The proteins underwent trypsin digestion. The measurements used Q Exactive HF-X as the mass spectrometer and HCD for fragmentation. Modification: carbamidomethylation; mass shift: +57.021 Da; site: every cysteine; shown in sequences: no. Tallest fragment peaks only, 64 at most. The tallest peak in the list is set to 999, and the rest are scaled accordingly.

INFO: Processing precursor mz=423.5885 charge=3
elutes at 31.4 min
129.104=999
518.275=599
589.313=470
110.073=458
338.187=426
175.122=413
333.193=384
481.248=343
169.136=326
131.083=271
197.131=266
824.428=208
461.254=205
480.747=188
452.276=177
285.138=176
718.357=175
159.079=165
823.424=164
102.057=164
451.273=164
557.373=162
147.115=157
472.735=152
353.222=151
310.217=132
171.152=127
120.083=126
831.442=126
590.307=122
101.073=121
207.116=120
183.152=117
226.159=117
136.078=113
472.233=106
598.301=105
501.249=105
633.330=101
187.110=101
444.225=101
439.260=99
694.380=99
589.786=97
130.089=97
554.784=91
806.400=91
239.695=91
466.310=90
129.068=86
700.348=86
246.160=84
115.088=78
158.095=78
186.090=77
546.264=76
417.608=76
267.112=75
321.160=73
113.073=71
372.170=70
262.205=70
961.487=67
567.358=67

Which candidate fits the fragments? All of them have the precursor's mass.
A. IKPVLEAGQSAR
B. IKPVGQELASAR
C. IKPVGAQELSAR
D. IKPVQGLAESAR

A, that is, IKPVLEAGQSAR.

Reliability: almost certain
Peak identities: 175.122 [y1], 246.160 [y2], 333.193 [y3], 461.254 [y4], 518.275 [y5], 589.313 [y6], 718.357 [y7], 831.442 [y8], 158.095 [y1-NH3], 444.225 [y4-NH3], 501.249 [y5-NH3], 700.348 [y7-H2O], 310.217 [int PVL], 439.260 [int PVLE], 101.073 [immonium Q], 102.057 [immonium E]